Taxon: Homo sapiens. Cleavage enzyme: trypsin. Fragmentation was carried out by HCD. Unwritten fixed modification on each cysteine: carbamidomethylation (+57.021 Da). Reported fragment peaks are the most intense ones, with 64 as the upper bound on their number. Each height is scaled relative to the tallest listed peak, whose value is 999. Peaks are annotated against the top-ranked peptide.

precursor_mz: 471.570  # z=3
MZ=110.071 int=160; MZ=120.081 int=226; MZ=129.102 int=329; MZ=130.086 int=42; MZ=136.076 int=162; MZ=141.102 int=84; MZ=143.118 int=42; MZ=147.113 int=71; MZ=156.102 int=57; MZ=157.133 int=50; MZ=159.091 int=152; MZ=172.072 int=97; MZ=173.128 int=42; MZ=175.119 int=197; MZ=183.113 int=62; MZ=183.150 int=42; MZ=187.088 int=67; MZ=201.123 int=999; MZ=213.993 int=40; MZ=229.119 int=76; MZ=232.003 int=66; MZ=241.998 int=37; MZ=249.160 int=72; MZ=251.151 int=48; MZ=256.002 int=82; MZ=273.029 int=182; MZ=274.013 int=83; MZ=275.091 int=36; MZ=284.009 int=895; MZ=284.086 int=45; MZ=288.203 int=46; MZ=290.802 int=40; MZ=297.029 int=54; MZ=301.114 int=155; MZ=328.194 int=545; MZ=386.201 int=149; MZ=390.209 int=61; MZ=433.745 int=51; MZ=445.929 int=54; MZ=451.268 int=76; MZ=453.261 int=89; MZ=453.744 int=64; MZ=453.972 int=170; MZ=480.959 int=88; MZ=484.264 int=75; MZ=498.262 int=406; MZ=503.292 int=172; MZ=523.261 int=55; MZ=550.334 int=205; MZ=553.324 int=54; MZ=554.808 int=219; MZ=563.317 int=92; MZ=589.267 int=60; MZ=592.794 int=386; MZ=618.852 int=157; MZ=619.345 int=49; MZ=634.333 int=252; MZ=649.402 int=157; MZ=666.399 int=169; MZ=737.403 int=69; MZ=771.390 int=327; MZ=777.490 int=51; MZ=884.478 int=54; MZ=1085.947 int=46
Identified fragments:
m/z 175.119: y1+
m/z 390.209: y3+
m/z 503.292: y4+
m/z 634.333: y5+
m/z 771.390: y6+
m/z 386.201: y6++
m/z 884.478: y7+
m/z 592.794: y10++
m/z 229.119: b2+
m/z 498.262: y8-NH3++
m/z 201.123: a2+
m/z 301.114: GN(+0.98)Q internal
m/z 110.071: imm(H)
Call: DIGN(+0.98)QLHMLTNR
Assignment confidence: 70%
Next best: DIGNQ(+0.98)LHMLTNR 30%
From protein: Transformation/transcription domain-associated protein (TRRAP, Q9Y4A5)
Species: Homo sapiens
Neutral mass: 1411.688 Da